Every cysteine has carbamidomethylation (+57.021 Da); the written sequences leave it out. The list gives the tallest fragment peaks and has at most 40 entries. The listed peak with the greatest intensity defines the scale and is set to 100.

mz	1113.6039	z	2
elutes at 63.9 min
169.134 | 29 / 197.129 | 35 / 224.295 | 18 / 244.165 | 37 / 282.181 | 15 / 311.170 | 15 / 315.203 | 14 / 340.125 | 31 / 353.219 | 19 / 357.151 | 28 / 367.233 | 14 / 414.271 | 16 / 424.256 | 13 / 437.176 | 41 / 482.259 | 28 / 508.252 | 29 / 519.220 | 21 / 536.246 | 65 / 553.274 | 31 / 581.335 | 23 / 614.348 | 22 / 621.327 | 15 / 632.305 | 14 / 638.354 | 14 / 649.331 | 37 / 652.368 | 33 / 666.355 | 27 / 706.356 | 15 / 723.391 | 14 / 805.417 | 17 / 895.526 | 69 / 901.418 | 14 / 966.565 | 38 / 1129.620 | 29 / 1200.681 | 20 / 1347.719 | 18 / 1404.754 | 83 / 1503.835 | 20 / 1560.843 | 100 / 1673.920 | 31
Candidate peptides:
- AGNNPVIGVGFAYAPAIAEVAPK, very strong
Calculated mass: 2225.1845 Da | Precursor error: +3.9 ppm | Backbone bonds with an ion: 14 of 22 | Protein match: BMP family ABC transporter substrate-binding protein (OGH68_22815, A0ABY6IAH3) | Position in protein: 99-121
Fragment matches: 244.165: y2, 315.203: y3, 414.271: y4, 614.348: y6, 895.526: y9, 966.565: y10, 1129.620: y11, 1200.681: y12, 1347.719: y13, 1404.754: y14, 1503.835: y15, 1560.843: y16, 1673.920: y17, 357.151: b4, 553.274: b6, 666.355: b7, 723.391: b8, 340.125: b4-NH3, 437.176: b5-NH3, 536.246: b6-NH3, 649.331: b7-NH3, 706.356: b8-NH3, 805.417: b9-NH3, 169.134: internal PV-CO, 197.129: internal PV, 282.181: internal PAI, 311.170: internal NPV, 353.219: internal APAI, 367.233: internal PVIG, 424.256: internal NPVI, 482.259: internal PAIAE

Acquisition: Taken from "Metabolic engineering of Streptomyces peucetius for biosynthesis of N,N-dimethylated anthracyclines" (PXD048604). Organism(s): Streptomyces peucetius subsp. caesius. Digestion of the proteins employed trypsin. Peptides were fragmented with HCD and the spectra were recorded on Q Exactive HF.